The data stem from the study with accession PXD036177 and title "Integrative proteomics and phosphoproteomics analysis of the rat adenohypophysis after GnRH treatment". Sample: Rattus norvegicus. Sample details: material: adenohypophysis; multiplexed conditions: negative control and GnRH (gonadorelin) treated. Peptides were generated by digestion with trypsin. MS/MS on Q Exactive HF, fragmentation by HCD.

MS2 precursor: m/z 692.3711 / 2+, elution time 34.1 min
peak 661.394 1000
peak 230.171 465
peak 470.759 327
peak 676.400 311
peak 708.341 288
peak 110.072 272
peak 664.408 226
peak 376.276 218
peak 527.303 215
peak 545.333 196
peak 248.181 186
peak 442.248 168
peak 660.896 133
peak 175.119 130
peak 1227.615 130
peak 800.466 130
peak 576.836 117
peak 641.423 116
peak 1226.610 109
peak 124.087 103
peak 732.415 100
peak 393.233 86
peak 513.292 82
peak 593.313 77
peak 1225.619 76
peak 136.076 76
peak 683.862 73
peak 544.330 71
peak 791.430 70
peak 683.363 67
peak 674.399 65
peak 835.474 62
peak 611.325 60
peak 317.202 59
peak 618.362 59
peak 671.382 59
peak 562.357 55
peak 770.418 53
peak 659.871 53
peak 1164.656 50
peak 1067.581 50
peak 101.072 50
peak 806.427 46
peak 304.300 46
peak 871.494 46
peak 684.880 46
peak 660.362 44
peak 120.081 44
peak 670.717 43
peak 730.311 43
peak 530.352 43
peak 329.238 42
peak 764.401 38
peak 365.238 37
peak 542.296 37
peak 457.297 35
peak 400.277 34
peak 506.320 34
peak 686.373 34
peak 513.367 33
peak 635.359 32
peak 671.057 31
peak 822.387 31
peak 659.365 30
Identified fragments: 120.081 -> Imm-F, 230.171 -> whole tag, 317.202 -> b1, 376.276 -> y1, 545.333 -> y2-NH3, 562.357 -> y2, 593.313 -> b3, 659.365 -> y3-NH3, 676.400 -> y3, 683.363 -> parent-H2O^2, 683.862 -> parent-NH3^2, 708.341 -> b4, 791.430 -> y4, 822.387 -> b5
Possible identities:
* (tmt)-SFEN(deam)NWK(tmt) [98%]
Chemical formula: C58[13C]8H96N12[15N]2O18
Matched intensity: 28%
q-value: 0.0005
Order not shown by the fragments: F2-E3